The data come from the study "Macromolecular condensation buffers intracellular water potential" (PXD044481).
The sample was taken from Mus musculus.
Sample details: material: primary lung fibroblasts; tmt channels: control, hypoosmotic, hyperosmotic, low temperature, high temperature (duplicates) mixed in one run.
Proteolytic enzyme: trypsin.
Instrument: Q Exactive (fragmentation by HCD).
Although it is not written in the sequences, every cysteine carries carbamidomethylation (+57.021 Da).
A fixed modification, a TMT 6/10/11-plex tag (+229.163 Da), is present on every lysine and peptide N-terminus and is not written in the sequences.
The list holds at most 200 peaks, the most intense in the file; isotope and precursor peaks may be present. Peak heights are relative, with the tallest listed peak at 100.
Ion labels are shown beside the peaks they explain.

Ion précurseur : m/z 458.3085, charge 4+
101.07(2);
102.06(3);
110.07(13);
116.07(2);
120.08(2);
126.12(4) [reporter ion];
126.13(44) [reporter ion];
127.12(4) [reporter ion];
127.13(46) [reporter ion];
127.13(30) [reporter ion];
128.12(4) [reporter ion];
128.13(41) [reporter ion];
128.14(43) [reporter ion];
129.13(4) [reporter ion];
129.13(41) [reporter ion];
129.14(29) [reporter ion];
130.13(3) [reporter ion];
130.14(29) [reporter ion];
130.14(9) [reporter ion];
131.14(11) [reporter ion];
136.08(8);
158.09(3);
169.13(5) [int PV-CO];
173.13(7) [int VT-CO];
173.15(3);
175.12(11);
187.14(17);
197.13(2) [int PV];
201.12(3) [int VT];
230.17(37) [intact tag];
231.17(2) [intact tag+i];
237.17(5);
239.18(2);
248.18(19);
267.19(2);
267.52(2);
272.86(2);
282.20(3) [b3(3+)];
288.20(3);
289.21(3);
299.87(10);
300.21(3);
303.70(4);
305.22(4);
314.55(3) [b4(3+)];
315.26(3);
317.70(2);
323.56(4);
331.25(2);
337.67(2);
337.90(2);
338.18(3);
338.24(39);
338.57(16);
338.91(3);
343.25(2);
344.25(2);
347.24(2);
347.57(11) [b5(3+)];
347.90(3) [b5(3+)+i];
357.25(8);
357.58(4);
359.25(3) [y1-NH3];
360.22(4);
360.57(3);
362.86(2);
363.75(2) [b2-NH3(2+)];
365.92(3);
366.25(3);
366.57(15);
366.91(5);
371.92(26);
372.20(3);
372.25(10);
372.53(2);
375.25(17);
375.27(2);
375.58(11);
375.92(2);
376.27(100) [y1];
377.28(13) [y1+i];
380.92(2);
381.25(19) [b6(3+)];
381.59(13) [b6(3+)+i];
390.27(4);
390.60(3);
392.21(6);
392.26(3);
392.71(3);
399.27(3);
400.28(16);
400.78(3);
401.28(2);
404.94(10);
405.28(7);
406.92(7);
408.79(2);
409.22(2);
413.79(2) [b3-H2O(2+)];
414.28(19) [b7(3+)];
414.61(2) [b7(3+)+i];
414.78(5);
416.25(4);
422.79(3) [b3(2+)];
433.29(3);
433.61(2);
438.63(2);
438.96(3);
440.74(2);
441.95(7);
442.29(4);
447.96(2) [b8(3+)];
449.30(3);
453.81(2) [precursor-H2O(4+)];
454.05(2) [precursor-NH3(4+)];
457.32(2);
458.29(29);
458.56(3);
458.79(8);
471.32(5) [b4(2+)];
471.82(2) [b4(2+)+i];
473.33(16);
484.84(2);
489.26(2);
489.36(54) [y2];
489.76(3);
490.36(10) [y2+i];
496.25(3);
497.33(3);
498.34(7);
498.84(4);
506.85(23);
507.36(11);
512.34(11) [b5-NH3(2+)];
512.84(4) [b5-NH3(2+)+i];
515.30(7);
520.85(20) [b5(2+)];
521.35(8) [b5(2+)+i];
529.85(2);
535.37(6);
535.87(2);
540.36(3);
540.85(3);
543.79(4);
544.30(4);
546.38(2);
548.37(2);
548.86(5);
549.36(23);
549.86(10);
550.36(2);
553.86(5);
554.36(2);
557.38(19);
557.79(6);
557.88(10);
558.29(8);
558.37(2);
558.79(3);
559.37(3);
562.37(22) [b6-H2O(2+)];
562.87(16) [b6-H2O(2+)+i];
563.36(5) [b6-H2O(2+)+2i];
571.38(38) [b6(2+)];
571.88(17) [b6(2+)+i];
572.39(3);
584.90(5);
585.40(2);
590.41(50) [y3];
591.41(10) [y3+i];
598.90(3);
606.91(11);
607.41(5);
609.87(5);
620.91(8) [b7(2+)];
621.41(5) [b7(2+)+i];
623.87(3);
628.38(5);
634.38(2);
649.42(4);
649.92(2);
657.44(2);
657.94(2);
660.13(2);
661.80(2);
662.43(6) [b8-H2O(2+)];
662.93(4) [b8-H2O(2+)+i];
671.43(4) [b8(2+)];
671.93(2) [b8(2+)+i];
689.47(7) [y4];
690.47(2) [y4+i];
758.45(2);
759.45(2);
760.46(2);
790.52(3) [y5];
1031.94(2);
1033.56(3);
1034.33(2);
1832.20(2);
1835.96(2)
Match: RKTPVTVTLK
Assignment confidence: 0.99
Mods: only the fixed ones
Molecular formula: C75[13C]12H155N18[15N]3O20
Monoisotopic mass: 1829.2071 Da
Explained intensity: 55%
Backbone bonds with an ion: 7 of 9
Source protein: Hypoxia up-regulated protein 1 (Hyou1, Q9JKR6)
Taxon: Mus musculus